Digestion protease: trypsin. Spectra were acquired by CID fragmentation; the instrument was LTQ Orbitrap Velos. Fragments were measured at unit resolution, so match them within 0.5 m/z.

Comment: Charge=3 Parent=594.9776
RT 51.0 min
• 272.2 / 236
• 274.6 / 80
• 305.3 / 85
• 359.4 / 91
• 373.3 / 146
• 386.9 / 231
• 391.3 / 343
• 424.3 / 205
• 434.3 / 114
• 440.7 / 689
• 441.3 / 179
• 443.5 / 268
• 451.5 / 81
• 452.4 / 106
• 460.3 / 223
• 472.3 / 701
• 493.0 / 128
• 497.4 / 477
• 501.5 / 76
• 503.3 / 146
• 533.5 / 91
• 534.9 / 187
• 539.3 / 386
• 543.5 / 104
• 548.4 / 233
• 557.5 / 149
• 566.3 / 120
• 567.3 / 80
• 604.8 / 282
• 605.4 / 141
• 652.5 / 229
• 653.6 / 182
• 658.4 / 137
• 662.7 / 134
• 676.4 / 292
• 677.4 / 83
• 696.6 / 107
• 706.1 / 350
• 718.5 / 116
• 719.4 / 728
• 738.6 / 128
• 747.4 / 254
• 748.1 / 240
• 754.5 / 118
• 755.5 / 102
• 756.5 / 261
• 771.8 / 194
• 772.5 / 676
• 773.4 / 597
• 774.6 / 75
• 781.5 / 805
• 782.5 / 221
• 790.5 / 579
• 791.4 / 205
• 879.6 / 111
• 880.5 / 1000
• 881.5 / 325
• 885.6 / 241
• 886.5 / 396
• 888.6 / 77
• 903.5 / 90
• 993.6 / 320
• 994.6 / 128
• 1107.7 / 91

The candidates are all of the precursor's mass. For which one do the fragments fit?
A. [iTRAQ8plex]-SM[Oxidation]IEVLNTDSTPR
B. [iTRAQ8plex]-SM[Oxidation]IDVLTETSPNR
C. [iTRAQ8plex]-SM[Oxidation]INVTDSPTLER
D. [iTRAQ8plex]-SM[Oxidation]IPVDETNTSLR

Best fit: A

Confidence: almost certain, 99%
Fragment annotation:
272.2 y2
373.3 y3
452.4 y8(2+)
460.3 y4
497.4 b6(2+)
539.3 b2
566.3 y10(2+)
652.5 b3
658.4 y6-18
662.7 b9(2+)
676.4 y6
677.4 y6 M+1
696.6 y12(2+)
706.1 b10(2+)
747.4 b11-18(2+)
756.5 b11(2+)
781.5 b4
782.5 b4 M+1
790.5 y7
791.4 y7 M+1
880.5 b5
881.5 b5 M+1
903.5 y8
993.6 b6
994.6 b6 M+1
1107.7 b7